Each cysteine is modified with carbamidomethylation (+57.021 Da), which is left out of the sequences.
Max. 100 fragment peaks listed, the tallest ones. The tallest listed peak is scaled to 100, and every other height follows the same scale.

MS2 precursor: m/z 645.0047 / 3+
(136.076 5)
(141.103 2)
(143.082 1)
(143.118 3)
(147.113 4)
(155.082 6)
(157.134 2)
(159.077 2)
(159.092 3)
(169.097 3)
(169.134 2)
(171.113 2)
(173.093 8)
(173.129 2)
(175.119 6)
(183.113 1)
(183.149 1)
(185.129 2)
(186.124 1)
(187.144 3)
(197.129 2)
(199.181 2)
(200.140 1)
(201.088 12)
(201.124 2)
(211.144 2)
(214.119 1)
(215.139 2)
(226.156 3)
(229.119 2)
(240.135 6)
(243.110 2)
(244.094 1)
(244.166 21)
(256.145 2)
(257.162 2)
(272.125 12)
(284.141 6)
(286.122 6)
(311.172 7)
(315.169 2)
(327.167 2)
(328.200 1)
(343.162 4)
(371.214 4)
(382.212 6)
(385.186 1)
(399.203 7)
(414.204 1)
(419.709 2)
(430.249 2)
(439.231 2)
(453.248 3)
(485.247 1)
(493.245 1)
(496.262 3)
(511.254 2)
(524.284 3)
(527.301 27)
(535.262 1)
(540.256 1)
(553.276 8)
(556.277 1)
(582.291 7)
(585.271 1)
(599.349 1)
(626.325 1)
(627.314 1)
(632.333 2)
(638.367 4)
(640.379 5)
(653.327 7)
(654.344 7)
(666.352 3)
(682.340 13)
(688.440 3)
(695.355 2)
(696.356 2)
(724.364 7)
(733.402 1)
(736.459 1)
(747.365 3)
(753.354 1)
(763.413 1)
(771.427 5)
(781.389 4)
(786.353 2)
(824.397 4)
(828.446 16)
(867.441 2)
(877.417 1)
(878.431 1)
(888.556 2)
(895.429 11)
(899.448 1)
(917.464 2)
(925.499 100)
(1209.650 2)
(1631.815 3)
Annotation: internal AP-CO at 141.103; internal AA at 143.082; internal GI-CO at 143.118; y1 at 147.113; internal PG at 155.082; imm. W at 159.092; internal AP at 169.097; internal GI at 171.113; a2 at 173.093; internal IP-CO at 183.149; b2 at 201.088; internal IP at 211.144; internal AAA at 214.119; y2-H2O at 226.156; internal AAP at 240.135; internal AGGG at 243.110; y2 at 244.166; internal PW-CO at 256.145; b3 at 272.125; internal PW at 284.141; internal PGM at 286.122; internal AAPA at 311.172; a4 at 315.169; b4 at 343.162; internal PAAAA at 382.212; internal IPGM at 399.203; y3 at 430.249; internal PAAAAG at 439.231; b6-H2O at 493.245; internal PGMLP at 496.262; b6 at 511.254; y4 at 527.301; b7 at 582.291; y13-NH3++ at 632.333; y5 at 640.379; b8 at 653.327; internal PGMLPW at 682.340; b9 at 724.364; y6 at 771.427; b10 at 781.389; y7 at 828.446; a12 at 867.441; b12-H2O at 877.417; b12-H2O isotope at 878.431; b12 at 895.429; y8 at 925.499; y12 at 1209.650
Candidates:
#1 AEAAPAAAAGGGIPGMLPWPK: 99%
Modifications: none
Theoretical neutral mass: 1931.9928 Da
Cleavages seen: 17 of 20
Precursor neutral mass: 1931.992 Da
Order taken from the database: A1-E2, P5-A6

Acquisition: The sample derives from Enterobacter cloacae. Experimental condition: strain: ATCC 23355; material: cell lysate; extract: streptavidin enrichment of click-labelled proteins. Digestion enzyme: trypsin. Source instrument: Q Exactive Plus. These are deconvoluted peaks, so an ion of higher charge, the precursor included, can appear at its 1+ m/z.